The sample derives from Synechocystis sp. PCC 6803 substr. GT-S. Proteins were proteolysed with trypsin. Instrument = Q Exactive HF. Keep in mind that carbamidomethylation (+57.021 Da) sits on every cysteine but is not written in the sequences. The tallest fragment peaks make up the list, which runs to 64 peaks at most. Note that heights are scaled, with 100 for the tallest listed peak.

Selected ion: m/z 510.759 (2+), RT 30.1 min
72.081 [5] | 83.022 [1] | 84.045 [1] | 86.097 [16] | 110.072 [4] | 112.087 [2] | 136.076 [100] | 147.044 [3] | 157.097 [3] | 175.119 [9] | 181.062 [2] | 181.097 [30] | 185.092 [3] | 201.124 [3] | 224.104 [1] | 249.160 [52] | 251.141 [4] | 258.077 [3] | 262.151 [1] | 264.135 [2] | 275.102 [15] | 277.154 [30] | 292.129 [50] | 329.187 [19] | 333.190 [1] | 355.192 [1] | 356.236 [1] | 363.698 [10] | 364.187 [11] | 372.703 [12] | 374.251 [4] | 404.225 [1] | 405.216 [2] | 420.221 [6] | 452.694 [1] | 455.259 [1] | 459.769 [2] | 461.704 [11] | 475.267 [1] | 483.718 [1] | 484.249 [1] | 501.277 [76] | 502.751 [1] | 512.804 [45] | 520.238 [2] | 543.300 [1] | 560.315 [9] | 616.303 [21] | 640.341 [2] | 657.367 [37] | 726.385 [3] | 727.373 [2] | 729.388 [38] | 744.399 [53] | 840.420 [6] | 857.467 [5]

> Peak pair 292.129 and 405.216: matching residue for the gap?
Taking the difference yields 113.087, in agreement with leucine or isoleucine (L/I), residue mass 113.084.

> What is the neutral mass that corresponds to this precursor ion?
From (m/z − 1.00728) × 2 we get 1019.503 Da.

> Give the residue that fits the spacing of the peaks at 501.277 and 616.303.
They sit 115.026 apart, and that matches aspartate (D) (residue mass 115.027).

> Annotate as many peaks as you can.
175.119: y1 +R
262.151: y2 +S
333.190: y3 +A
404.225: y4 +A
501.277: y5 +P
251.141: y5^2
616.303: y6 +D
729.388: y7 +I
292.129: b2 +YQ
405.216: b3 +I
520.238: b4 +D
484.249: y5-NH3
840.420: y8-NH3
420.221: y8-H2O^2
275.102: b2-NH3
264.135: a2
84.045: immonium Q-NH3
86.097: immonium L/I
112.087: immonium R-NH3
136.076: immonium Y

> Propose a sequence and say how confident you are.
1. YQIDPAASR, secure, 99%

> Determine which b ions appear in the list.
b2, b3 and b4.

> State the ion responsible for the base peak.
The annotation at m/z 136.076 is immonium Y, which stands for the immonium ion of tyrosine.